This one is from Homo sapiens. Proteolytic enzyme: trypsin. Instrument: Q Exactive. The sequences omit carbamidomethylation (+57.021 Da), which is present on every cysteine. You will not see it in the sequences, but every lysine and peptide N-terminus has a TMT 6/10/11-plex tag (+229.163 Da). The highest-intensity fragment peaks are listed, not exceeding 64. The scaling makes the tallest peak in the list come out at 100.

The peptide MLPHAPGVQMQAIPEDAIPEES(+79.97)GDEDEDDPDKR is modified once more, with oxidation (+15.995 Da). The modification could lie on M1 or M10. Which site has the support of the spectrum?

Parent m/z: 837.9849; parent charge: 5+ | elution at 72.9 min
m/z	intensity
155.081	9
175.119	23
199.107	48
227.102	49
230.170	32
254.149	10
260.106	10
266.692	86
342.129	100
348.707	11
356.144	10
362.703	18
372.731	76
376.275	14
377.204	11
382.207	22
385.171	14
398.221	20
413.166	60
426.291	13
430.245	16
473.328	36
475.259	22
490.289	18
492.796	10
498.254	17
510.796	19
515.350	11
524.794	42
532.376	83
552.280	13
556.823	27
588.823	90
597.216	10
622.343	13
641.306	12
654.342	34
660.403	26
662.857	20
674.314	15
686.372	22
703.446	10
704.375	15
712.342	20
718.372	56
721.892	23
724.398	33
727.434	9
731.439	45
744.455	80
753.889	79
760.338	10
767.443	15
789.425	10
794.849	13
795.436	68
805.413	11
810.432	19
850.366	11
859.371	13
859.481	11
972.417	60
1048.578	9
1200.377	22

Ion evidence (b8^2+ at 524.794, b9^2+ at 588.823 and b5 at 795.436) fits M1, not M10. Site assignment: M1 (M(+15.99)LPHAPGVQMQAIPEDAIPEES(+79.97)GDEDEDDPDKR).

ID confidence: 0.99
Ions assigned:
int(PED)	342.129
b9^2+	588.823
y2^2+	266.692
y2	532.376
y4	744.455
b12^2+	753.889
y4^2+	372.731
b5	795.436
y15-H3PO4^2+	972.417
int(PEDA)	413.166
b11^2+	718.372
int(PE)	227.102
int(PE-CO)	199.107
b5-CH4SO	731.439
b8^2+	524.794
b10^2+	654.342
b4	724.398
cleaved tag	230.170
b4-CH4SO	660.403
y1	175.119
b7^2+	475.259
int(PGVQ)	382.207
b5^2+	398.221
b13^2+	810.432
b2	490.289
b4^2+	362.703
y5^2+	430.245
a5	767.443
y9^2+	674.314
y12-H3PO4^2+	794.849
y7^2+	552.280
y13-H3PO4^2+	859.371
b2-CH4SO	426.291
int(PGVQMQ)	641.306
b1	377.204
y5	859.481
y2-NH3	515.350
int(PGV)	254.149
y11^2+	760.338
int(QM)	260.106
int(PEE)	356.144
int(PG)	155.081
b8	1048.578
y4-NH3	727.434